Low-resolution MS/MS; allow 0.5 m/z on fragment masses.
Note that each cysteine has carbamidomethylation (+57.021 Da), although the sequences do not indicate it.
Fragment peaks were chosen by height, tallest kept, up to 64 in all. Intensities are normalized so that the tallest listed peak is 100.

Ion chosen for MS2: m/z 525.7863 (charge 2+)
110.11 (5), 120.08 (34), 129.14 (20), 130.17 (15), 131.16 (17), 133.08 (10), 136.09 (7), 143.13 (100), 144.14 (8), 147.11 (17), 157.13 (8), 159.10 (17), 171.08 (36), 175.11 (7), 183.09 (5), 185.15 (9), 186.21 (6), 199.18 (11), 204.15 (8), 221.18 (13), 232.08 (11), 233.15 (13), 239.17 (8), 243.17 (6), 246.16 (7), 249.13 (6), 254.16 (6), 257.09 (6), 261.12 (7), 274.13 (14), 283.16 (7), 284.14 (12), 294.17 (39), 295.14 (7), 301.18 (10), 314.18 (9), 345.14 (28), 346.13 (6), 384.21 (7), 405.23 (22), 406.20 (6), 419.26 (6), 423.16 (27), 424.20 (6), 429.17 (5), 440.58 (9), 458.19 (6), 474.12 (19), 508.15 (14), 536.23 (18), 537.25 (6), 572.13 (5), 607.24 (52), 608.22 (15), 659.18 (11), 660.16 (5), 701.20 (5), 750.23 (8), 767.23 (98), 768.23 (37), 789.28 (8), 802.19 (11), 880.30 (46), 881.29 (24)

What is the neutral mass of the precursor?
1049.558 Da, found by subtracting 1.00728 from the m/z and multiplying the difference by 2.

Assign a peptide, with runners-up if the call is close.
1) GLLCAIEFK	high

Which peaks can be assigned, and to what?
immonium F 120.08 | y1-H2O 129.14 | a2 143.13 | y1 147.11 | b2 171.08 | b3 284.14 | y2 294.17 | y6++ 384.21 | y3-H2O 405.23 | y3 423.16 | y3 iso1 424.20 | y4 536.23 | y4 iso1 537.25 | y5 607.24 | y5 iso1 608.22 | y6 767.23 | y6 iso1 768.23 | y7 880.30 | y7 iso1 881.29

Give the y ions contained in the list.
y1, y2, y3, y4, y5, y6 and y7.

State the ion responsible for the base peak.
The ion at m/z 143.13 is a2, corresponding to the first 2 residues (GL), charge 1+, minus CO.

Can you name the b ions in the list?
b2 and b3.

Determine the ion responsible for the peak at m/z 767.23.
Ion: y6. m/z: 767.23. Corresponds to the last 6 residues (CAIEFK), charge 1+.